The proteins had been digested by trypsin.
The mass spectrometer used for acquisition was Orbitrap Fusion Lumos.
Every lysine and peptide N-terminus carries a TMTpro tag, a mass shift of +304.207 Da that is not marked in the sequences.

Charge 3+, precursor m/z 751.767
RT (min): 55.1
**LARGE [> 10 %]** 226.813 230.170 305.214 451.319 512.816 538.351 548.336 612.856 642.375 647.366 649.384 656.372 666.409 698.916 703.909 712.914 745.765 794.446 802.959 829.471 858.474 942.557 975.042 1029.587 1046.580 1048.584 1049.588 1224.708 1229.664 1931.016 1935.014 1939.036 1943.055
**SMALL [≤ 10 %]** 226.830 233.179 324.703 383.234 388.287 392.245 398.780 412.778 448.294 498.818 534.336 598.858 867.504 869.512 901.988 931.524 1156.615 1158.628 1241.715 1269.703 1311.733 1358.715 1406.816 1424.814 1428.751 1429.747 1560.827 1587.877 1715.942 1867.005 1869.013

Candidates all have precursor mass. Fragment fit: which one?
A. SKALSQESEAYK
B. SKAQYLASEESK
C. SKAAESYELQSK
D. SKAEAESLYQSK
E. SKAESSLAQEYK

SKAEAESLYQSK (D).

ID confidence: almost certain
Marked peaks: whole tag at 305.214 | y3-H2O++ at 324.703 | b1 at 392.245 | b2++ at 412.778 | b3++ at 448.294 | y1 at 451.319 | b4++ at 512.816 | y2 at 538.351 | b5++ at 548.336 | b6++ at 612.856 | b7-H2O++ at 647.366 | y3-NH3 at 649.384 | b7++ at 656.372 | y3 at 666.409 | b8-H2O++ at 703.909 | b8++ at 712.914 | parent-H2O+++ at 745.765 | b9++ at 794.446 | y4 at 829.471 | b10++ at 858.474 | b11++ at 901.988 | y11++ at 931.524 | y5 at 942.557 | y6 at 1029.587 | y7 at 1158.628 | b6 at 1224.708 | y8 at 1229.664 | b7 at 1311.733 | y9 at 1358.715 | b8-H2O at 1406.816 | b8 at 1424.814 | y10 at 1429.747 | b9 at 1587.877 | b10 at 1715.942